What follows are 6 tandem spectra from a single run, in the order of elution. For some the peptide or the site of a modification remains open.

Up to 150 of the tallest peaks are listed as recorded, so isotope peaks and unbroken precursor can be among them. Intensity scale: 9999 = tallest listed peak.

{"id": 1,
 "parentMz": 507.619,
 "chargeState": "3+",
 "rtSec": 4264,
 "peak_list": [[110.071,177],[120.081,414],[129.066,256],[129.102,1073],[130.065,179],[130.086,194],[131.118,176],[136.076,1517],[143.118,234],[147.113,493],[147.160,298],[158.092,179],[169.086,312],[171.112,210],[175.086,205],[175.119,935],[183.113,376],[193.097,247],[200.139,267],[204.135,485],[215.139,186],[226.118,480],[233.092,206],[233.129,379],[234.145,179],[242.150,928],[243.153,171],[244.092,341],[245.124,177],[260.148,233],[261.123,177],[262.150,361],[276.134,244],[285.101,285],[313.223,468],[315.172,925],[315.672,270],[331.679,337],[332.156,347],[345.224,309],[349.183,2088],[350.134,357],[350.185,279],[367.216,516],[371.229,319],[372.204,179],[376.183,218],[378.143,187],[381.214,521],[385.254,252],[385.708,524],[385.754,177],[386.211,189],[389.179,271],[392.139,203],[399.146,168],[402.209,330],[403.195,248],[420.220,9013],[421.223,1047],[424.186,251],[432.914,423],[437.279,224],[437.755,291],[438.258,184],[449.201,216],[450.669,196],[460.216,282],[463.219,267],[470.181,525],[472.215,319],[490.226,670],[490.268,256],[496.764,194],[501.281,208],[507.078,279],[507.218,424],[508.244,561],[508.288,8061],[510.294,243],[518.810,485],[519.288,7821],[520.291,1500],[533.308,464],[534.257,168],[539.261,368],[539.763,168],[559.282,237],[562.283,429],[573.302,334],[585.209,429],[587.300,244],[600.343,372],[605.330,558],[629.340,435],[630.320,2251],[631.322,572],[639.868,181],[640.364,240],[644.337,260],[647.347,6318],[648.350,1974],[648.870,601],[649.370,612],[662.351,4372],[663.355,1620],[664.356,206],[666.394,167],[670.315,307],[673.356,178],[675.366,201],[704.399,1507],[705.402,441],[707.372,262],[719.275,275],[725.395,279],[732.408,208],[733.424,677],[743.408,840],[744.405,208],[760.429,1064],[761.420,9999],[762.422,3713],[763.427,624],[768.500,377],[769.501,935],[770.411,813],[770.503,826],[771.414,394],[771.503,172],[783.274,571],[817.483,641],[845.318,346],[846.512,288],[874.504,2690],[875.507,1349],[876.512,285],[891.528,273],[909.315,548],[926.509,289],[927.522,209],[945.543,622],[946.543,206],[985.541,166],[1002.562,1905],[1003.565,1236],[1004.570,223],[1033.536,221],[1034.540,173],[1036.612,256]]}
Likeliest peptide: KAIYE[+57.0215]VLQVASSR (prob. 50%)
What each peak is: [(136.076, "immonium Y"), (143.118, "int. VA-CO"), (158.092, "y1-NH3"), (171.112, "int. VA"), (175.119, "y1"), (183.113, "b2-NH3"), (200.139, "b2"), (242.150, "int. LQ"), (243.153, "int. LQ 13C"), (245.124, "y2-NH3"), (260.148, "y5^2+"), (262.150, "y2"), (313.223, "b3"), (315.172, "y6-H2O^2+"), (315.672, "y6-H2O^2+ 13C"), (331.679, "b5^2+"), (332.156, "y3-NH3"), (349.183, "y3"), (350.134, "int. YE[+57.0215]"), (350.185, "y3 13C"), (372.204, "b6-H2O^2+"), (381.214, "b6^2+"), (402.209, "y4-H2O"), (403.195, "y4-NH3"), (420.220, "y4"), (421.223, "y4 13C"), (437.755, "b7^2+"), (438.258, "b7^2+ 13C"), (449.201, "int. YE[+57.0215]V"), (463.219, "int. IYE[+57.0215]"), (501.281, "y5-H2O"), (519.288, "y5"), (520.291, "y5 13C"), (534.257, "int. AIYE[+57.0215]"), (562.283, "int. IYE[+57.0215]V"), (629.340, "y6-H2O"), (630.320, "y6-NH3"), (631.322, "y6-NH3 13C"), (644.337, "b5-H2O"), (647.347, "y6"), (648.350, "y6 13C"), (662.351, "b5"), (663.355, "b5 13C"), (664.356, "b5 13C2"), (733.424, "a6"), (743.408, "b6-H2O"), (744.405, "b6-H2O 13C"), (760.429, "y7"), (761.420, "b6"), (762.422, "b6 13C"), (763.427, "b6 13C2"), (846.512, "a7"), (874.504, "b7"), (875.507, "b7 13C"), (876.512, "b7 13C2"), (985.541, "b8-NH3"), (1002.562, "b8"), (1003.565, "b8 13C"), (1004.570, "b8 13C2")]

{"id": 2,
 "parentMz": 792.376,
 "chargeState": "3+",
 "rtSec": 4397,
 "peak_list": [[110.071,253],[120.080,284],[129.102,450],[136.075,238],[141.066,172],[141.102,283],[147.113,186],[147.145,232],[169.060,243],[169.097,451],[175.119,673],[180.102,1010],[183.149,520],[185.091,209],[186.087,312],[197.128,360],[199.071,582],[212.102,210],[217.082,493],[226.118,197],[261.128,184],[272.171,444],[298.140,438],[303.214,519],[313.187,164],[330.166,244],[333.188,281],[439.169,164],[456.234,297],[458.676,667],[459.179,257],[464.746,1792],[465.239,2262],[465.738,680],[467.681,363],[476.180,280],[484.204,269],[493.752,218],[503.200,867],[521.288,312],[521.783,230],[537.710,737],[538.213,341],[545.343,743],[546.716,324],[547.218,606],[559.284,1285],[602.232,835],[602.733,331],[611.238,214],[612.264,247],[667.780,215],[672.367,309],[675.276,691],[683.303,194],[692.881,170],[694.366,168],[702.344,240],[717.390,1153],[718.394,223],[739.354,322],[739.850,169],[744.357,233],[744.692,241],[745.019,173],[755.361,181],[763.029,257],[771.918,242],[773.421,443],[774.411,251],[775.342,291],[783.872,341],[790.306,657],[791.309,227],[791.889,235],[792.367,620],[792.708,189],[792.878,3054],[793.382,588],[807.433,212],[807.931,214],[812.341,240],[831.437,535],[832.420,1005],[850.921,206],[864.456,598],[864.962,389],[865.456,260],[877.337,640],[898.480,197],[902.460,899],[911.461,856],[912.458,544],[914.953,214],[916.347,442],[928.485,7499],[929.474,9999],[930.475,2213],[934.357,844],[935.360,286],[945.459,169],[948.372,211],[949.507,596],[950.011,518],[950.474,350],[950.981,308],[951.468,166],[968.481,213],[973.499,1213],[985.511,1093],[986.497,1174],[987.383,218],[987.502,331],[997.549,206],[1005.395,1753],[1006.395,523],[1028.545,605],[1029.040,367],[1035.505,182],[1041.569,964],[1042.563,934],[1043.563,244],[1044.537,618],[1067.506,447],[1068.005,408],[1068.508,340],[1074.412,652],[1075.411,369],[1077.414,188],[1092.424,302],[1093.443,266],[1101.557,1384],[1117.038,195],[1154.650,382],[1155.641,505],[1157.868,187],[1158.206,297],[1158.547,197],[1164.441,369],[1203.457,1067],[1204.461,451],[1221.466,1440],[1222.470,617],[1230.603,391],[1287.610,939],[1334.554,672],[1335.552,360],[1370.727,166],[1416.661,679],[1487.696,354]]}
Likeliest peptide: [+57.0215]-SPSM[+15.9949]AQDSGASELLPNGDLEKR (prob. 65%)
What each peak is: [(175.119, "y1"), (303.214, "y2"), (330.166, "int. SEL"), (456.234, "y8-NH3^2+"), (464.746, "y8^2+"), (476.180, "b4"), (521.288, "y9^2+"), (545.343, "y4"), (547.218, "b5"), (675.276, "b6"), (717.390, "y6"), (718.394, "y6 13C"), (744.357, "y21^3+"), (744.692, "y21^3+ 13C"), (790.306, "b7"), (791.309, "b7 13C"), (831.437, "y7"), (850.921, "y16^2+"), (877.337, "b8"), (911.461, "y8-NH3"), (912.458, "y8-NH3 13C"), (914.953, "y17^2+"), (916.347, "b9-H2O"), (928.485, "y8"), (934.357, "b9"), (935.360, "b9 13C"), (950.474, "y18^2+"), (950.981, "y18^2+ 13C"), (987.383, "b10-H2O"), (1005.395, "b10"), (1006.395, "b10 13C"), (1035.505, "y20-CH4SO^2+"), (1041.569, "y9"), (1042.563, "y9 13C"), (1043.563, "y9 13C2"), (1067.506, "y20^2+"), (1068.005, "y20^2+ 13C"), (1068.508, "y20^2+ 13C2"), (1074.412, "b11-H2O"), (1075.411, "b11-H2O 13C"), (1092.424, "b11"), (1154.650, "y10"), (1203.457, "b12-H2O"), (1204.461, "b12-H2O 13C"), (1221.466, "b12"), (1222.470, "b12 13C"), (1334.554, "b13"), (1335.552, "b13 13C"), (1370.727, "y12")]

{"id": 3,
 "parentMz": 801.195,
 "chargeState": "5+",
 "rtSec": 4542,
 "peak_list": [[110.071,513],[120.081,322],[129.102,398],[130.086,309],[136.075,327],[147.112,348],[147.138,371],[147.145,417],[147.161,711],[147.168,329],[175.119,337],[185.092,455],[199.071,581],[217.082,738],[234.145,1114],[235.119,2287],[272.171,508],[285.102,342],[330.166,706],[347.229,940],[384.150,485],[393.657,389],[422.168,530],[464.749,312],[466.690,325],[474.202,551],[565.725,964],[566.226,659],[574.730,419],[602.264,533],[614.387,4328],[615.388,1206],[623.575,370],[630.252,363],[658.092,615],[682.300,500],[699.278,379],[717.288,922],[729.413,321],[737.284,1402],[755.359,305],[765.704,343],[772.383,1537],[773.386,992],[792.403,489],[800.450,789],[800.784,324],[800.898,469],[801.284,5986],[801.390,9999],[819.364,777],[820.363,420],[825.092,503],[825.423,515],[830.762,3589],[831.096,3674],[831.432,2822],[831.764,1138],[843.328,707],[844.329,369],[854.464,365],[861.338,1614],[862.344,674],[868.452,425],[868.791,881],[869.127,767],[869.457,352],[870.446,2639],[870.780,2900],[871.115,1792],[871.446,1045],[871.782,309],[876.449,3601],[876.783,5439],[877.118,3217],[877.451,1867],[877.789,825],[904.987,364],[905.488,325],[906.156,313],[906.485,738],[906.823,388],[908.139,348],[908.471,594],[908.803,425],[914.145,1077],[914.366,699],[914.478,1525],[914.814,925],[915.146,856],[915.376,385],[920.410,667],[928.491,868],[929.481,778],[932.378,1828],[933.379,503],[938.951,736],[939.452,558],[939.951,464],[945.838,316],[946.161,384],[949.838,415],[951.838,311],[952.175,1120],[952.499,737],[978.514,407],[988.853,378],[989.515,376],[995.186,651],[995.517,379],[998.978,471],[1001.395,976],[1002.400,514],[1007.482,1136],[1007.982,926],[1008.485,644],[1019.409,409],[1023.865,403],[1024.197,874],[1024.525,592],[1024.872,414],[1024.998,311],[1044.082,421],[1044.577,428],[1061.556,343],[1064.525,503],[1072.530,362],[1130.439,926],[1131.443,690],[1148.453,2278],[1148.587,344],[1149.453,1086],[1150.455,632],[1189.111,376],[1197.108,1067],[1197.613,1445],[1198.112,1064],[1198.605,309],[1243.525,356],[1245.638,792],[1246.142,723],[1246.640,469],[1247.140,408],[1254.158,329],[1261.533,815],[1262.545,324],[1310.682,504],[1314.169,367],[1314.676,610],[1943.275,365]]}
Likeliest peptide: HPPVESGDTPKDPAVISKSPSMAQDSGASELLPNGDLEK selected as M+1 (prob. 60%)
What each peak is: [(110.071, "immonium H"), (129.102, "y1-H2O"), (130.086, "y1-NH3"), (147.112, "y1"), (235.119, "b2"), (755.359, "y7-NH3"), (772.383, "y7"), (773.386, "y7 13C"), (819.364, "b8"), (820.363, "b8 13C"), (920.410, "b9")]

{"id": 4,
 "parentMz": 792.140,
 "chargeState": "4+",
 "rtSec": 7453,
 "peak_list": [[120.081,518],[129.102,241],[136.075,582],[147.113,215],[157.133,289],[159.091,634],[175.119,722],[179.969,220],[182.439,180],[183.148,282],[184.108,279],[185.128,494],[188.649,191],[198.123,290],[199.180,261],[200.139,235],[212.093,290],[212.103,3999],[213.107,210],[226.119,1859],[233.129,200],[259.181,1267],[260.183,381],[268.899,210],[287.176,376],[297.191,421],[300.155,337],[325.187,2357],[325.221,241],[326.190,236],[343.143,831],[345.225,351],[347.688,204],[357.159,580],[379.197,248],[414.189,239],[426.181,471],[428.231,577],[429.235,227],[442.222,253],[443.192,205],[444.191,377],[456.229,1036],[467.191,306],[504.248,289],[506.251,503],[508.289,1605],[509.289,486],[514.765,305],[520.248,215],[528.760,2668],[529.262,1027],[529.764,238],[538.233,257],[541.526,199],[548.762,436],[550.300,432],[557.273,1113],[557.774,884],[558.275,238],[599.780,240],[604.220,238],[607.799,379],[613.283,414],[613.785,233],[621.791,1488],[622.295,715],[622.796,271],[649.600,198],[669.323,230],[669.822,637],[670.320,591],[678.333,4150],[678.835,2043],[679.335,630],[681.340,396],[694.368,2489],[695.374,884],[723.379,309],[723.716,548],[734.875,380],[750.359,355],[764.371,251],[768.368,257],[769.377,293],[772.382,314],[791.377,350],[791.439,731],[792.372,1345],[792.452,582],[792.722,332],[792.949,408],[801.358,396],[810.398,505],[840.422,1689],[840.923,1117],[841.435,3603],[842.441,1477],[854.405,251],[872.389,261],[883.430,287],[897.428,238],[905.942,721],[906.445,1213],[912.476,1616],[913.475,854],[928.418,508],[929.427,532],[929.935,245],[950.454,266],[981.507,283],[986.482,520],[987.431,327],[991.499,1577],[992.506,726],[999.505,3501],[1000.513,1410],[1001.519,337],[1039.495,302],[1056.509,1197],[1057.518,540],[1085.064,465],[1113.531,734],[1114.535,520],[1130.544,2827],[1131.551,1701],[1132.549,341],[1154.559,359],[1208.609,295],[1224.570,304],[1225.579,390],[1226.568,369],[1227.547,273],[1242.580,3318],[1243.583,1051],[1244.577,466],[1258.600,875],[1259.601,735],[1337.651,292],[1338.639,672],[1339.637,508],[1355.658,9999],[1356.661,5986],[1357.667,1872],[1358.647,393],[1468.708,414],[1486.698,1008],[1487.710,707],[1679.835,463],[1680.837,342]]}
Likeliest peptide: IAATM[+15.9949]E[-18.0106]NAQKGEIMPNIPQMSAFWYAVR (prob. 75%); IAAT[-18.0106]M[+15.9949]ENAQKGEIMPNIPQMSAFWYAVR (prob. 5%)
These differ only in where the modification sits.
What each peak is (best match): [(120.081, "immonium F"), (136.075, "immonium Y"), (157.133, "a2"), (159.091, "immonium W"), (175.119, "y1"), (184.108, "int. PN-CO"), (185.128, "b2"), (198.123, "int. PQ-CO"), (212.103, "int. PN"), (213.107, "int. PN 13C"), (226.119, "int. PQ"), (300.155, "int. GEI"), (325.187, "int. PNI"), (326.190, "int. PNI 13C"), (343.143, "int. MPN"), (345.225, "y3"), (347.688, "y5^2+"), (357.159, "int. PQM"), (444.191, "int. PQMS"), (456.229, "int. IMPN"), (504.248, "b5"), (508.289, "y4"), (509.289, "y4 13C"), (520.248, "b10-NH3^2+"), (528.760, "b10^2+"), (529.262, "b10^2+ 13C"), (529.764, "b10^2+ 13C2"), (548.762, "b11-NH3^2+"), (550.300, "int. PNIPQ"), (557.273, "b11^2+"), (557.774, "b11^2+ 13C"), (558.275, "b11^2+ 13C2"), (613.283, "b12-NH3^2+"), (613.785, "b12-NH3^2+ 13C"), (621.791, "b12^2+"), (622.295, "b12^2+ 13C"), (622.796, "b12^2+ 13C2"), (669.323, "b13-H2O^2+"), (669.822, "b13-NH3^2+"), (670.320, "b13-NH3^2+ 13C"), (678.333, "b13^2+"), (678.835, "b13^2+ 13C"), (679.335, "b13^2+ 13C2"), (681.340, "int. PNIPQM"), (694.368, "y5"), (695.374, "y5 13C"), (734.875, "y12^2+"), (840.422, "y14^2+"), (840.923, "y14^2+ 13C"), (841.435, "y6"), (842.441, "y6 13C"), (897.428, "b17-NH3^2+"), (905.942, "b17^2+"), (906.445, "b17^2+ 13C"), (912.476, "y7"), (913.475, "y7 13C"), (928.418, "b9"), (929.427, "b9 13C"), (999.505, "y8"), (1000.513, "y8 13C"), (1001.519, "y8 13C2"), (1039.495, "b10-NH3"), (1056.509, "b10"), (1057.518, "b10 13C"), (1113.531, "b11"), (1114.535, "b11 13C"), (1130.544, "y9"), (1131.551, "y9 13C"), (1132.549, "y9 13C2"), (1224.570, "b12-H2O"), (1225.579, "b12-H2O 13C"), (1242.580, "b12"), (1243.583, "b12 13C"), (1244.577, "b12 13C2"), (1258.600, "y10"), (1259.601, "y10 13C"), (1337.651, "b13-H2O"), (1338.639, "b13-NH3"), (1339.637, "b13-NH3 13C"), (1355.658, "b13"), (1356.661, "b13 13C"), (1357.667, "b13 13C2"), (1468.708, "b14-H2O"), (1486.698, "b14"), (1487.710, "b14 13C"), (1679.835, "y14"), (1680.837, "y14 13C")]

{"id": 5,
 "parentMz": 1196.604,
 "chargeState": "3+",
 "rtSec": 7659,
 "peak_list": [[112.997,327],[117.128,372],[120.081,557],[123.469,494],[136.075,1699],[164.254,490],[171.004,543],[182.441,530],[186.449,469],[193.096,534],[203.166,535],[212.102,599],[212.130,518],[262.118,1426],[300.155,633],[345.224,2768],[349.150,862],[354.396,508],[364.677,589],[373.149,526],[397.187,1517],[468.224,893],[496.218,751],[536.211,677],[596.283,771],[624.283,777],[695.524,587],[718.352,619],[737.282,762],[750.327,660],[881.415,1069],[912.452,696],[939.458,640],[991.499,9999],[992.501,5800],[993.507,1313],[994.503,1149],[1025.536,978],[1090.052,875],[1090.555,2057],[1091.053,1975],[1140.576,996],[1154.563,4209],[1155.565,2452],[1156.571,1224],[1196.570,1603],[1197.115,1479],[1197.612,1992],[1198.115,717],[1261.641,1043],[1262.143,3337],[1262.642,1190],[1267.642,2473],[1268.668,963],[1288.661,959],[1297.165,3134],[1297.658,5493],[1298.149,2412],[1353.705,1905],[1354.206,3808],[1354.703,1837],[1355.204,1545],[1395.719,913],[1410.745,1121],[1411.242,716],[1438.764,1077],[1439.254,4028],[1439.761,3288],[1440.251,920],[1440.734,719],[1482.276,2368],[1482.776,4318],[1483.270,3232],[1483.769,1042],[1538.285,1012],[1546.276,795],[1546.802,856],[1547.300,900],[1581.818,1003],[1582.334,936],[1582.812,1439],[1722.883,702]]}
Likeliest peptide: FGGYAQSGLLAEITPDKAFQ[-17.0265]DKLYPFTWDAVR (prob. 35%)
What each peak is: [(120.081, "immonium F"), (136.075, "immonium Y"), (262.118, "b3"), (345.224, "y3"), (349.150, "int. GGYA"), (373.149, "int. WDA"), (468.224, "a5"), (496.218, "b5"), (596.283, "a6"), (624.283, "b6"), (750.327, "b8-H2O"), (881.415, "b9"), (991.499, "y8"), (992.501, "y8 13C"), (993.507, "y8 13C2"), (994.503, "y8 13C3"), (1090.555, "y18^2+"), (1091.053, "y18^2+ 13C"), (1154.563, "y9"), (1155.565, "y9 13C"), (1156.571, "y9 13C2"), (1262.143, "y21^2+"), (1262.642, "y21^2+ 13C"), (1267.642, "y10"), (1288.661, "y22-H2O^2+"), (1297.658, "y22^2+"), (1298.149, "y22^2+ 13C"), (1354.206, "y23^2+"), (1354.703, "y23^2+ 13C"), (1355.204, "y23^2+ 13C2"), (1395.719, "y11"), (1410.745, "y24^2+"), (1411.242, "y24^2+ 13C"), (1439.254, "y25^2+"), (1439.761, "y25^2+ 13C"), (1440.251, "y25^2+ 13C2"), (1538.285, "y27-NH3^2+"), (1546.802, "y27^2+"), (1547.300, "y27^2+ 13C")]

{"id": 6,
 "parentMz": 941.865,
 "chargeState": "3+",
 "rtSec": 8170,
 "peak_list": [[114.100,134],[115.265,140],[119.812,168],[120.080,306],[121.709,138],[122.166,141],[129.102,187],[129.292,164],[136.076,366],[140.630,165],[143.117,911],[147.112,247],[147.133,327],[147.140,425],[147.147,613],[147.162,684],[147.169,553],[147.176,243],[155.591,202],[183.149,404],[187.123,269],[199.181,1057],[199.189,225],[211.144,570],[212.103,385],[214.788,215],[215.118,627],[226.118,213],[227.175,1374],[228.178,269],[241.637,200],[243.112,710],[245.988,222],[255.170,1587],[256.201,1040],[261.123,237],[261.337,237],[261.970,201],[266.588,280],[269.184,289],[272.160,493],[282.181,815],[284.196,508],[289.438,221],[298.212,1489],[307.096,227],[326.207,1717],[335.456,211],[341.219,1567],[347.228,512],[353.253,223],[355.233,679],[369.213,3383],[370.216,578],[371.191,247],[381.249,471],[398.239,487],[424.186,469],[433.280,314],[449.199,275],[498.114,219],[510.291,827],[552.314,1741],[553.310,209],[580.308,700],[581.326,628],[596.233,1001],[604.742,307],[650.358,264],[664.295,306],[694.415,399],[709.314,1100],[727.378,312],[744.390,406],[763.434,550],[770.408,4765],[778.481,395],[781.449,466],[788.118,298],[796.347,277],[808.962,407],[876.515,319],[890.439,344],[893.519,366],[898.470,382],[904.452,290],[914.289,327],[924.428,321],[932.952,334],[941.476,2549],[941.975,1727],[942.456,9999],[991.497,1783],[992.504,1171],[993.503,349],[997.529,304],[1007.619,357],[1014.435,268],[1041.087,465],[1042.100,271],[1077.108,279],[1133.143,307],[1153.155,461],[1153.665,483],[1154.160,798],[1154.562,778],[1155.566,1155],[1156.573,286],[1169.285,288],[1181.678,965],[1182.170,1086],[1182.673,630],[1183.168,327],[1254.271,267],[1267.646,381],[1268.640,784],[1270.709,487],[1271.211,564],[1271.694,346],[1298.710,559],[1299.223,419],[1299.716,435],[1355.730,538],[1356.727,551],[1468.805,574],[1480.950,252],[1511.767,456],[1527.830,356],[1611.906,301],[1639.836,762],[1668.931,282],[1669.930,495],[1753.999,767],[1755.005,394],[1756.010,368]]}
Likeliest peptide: no confident match

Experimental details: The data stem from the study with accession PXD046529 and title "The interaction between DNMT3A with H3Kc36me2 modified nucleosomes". The origin of the sample is Homo sapiens. Cross-linking mass spectrometry of recombinant DNMT3A1 (residues 1-427) bound to H3Kc36me2-modified nucleosomes, to map the interfaces between the methyltransferase and the nucleosome. All runs come from one cross-linked complex and are repeat injections or replicates, with no condition groups. The sample: material: recombinant DNMT3A1 (1-427) in complex with H3Kc36me2 nucleosomes; treatment: EDC/sulfo-NHS cross-linking; extract: gel bands above DNMT3A1 1-427, tryptic digest. Digestion: trypsin. These spectra were measured on Orbitrap Fusion Lumos.